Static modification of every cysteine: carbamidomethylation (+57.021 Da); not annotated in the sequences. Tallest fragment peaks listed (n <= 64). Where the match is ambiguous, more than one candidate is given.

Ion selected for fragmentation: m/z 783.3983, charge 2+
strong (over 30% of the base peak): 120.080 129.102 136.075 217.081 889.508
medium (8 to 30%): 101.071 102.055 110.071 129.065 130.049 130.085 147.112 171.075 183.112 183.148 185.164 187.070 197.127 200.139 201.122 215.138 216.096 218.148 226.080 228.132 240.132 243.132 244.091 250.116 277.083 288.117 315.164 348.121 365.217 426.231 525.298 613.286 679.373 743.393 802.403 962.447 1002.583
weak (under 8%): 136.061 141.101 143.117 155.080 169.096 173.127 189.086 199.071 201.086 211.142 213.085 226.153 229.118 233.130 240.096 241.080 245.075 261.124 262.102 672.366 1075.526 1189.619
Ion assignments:
101.071 imm(Q)
102.055 imm(E)
120.080 imm(F)
129.102 y1-H2O
130.085 y1-NH3
147.112 y1
189.086 a2
199.071 b2-H2O
200.139 y2-H2O
201.122 y2-NH3
217.081 b2
218.148 y2
288.117 b3
315.164 internal SQV
348.121 internal AEM[+15.9949]
365.217 y3
426.231 internal PLSQ
525.298 internal PLSQV
672.366 internal PLSQVF
679.373 y6
889.508 y8
1002.583 y9
Best match: TDAEM[+15.9949]LPLSQVFAK (high)
Molecular formula: C69H112N16O23S
Calculated monoisotopic mass: 1564.7807 Da
Precursor error: +0.9 ppm
Intensity explained: 54%
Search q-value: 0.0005
Order not shown by the fragments: T1-D2, E4-M5, P7-L8, S9-V11

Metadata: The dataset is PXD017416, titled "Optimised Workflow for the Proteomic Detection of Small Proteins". Material from Bacillus subtilis subsp. subtilis str. 168 was analysed. The sample: strain: 168 trp+; material: cells (intracellular proteins); extract: Lys-C digest; method: Q Exactive, HCD. Ion dissociation was performed by HCD.